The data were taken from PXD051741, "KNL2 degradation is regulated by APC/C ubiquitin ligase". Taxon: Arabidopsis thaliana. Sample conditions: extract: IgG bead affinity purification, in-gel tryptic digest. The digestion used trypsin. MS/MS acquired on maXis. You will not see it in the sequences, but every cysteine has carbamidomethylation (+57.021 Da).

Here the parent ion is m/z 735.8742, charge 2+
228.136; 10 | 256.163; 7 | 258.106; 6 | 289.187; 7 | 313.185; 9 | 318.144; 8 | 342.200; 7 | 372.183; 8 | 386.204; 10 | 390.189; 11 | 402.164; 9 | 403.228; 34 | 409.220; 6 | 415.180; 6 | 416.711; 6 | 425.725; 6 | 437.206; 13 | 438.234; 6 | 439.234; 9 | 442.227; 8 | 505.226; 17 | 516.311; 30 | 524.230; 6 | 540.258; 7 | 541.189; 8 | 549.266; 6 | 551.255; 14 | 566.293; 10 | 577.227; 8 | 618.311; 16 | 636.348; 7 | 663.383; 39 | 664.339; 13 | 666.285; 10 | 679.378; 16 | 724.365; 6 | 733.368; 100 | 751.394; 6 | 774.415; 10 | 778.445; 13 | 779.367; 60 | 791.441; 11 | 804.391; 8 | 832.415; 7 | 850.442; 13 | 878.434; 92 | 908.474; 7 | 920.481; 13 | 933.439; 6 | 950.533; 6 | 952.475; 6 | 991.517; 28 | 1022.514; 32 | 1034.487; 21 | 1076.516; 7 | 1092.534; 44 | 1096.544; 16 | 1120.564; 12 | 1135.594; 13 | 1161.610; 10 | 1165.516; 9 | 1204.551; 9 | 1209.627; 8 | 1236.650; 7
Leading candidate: FSTIDEVLQYQK
Confidence: highly likely, 90%
Other possibilities: none close
Mods: none | Molecular formula: C67H103N15O22 | Theoretical neutral mass: 1469.7402 Da | Explained intensity: 11% | Backbone bonds with an ion: 7 of 11 | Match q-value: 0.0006 | Neutral mass: 1469.734 Da
Fragment annotation:
- 1022.51: y8
- 679.38: y5
- 778.45: y6
- 1135.59: y9
- 566.29: y4
- 318.14: b3-H2O
- 1236.65: y10
- 438.23: y3
- 549.27: y4-NH3